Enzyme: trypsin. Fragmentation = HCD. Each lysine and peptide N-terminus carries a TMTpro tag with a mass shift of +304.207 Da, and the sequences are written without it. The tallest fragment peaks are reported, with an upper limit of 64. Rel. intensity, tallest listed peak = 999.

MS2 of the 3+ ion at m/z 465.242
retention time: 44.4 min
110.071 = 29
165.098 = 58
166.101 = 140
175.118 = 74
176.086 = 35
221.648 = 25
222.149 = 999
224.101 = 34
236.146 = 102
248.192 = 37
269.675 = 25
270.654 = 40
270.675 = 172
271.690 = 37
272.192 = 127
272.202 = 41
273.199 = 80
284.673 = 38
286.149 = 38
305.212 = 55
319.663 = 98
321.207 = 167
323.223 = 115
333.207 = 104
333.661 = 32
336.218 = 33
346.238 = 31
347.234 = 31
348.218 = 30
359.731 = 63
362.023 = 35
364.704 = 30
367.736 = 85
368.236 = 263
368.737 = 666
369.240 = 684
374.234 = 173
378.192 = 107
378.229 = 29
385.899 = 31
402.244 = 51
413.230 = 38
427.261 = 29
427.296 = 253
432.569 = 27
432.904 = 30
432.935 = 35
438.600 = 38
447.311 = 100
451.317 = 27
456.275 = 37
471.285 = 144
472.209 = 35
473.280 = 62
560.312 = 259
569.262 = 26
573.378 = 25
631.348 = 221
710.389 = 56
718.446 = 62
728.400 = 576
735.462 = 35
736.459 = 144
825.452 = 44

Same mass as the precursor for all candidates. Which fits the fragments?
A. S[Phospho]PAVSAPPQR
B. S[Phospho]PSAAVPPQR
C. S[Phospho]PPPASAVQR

C.

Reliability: very high, 99%
Peaks accounted for: y1 = 175.118, y2-NH3 = 286.149, tag ion = 305.212, y7^2+ = 364.704, y3 = 402.244, y8^2+ = 413.230, b2-H3PO4 = 471.285, b1 = 472.209, y4 = 473.280, y5 = 560.312, b2 = 569.262, y6 = 631.348, y7-H2O = 710.389, y7 = 728.400, y8 = 825.452